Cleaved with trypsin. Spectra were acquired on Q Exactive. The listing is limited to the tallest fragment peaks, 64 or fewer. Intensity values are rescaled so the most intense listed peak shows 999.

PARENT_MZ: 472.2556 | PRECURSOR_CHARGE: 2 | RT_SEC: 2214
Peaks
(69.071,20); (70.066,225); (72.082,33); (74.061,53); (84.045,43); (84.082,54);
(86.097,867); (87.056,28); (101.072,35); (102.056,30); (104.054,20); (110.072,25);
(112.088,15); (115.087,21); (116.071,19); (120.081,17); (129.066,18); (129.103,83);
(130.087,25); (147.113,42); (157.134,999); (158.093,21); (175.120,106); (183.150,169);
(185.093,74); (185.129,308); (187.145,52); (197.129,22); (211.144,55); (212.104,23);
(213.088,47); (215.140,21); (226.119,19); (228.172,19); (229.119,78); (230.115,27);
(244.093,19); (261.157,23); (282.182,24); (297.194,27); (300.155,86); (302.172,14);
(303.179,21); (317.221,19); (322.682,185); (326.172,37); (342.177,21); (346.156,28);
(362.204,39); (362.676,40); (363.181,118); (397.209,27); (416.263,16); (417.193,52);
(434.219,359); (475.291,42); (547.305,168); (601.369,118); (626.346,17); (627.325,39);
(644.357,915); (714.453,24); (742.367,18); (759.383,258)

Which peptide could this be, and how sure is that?
AIDPIAGMR
Estimated confidence: 99%

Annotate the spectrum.
175.120 y1, 363.181 y3, 434.219 y4, 547.305 y5, 644.357 y6, 322.682 y6++, 759.383 y7, 185.129 b2, 300.155 b3, 397.209 b4, 158.093 y1-NH3, 346.156 y3-NH3, 417.193 y4-NH3, 627.325 y6-NH3, 157.134 a2, 101.072 internal AG-CO, 129.066 internal AG, 183.150 internal PI-CO, 185.093 internal DP-CO, 211.144 internal PI, 213.088 internal DP, 229.119 internal ID, 282.182 internal PIA, 326.172 internal IDP, 70.066 immonium P, 86.097 immonium L/I, 104.054 immonium M, 112.088 immonium R-NH3

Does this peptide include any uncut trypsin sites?
Missed cleavages: none.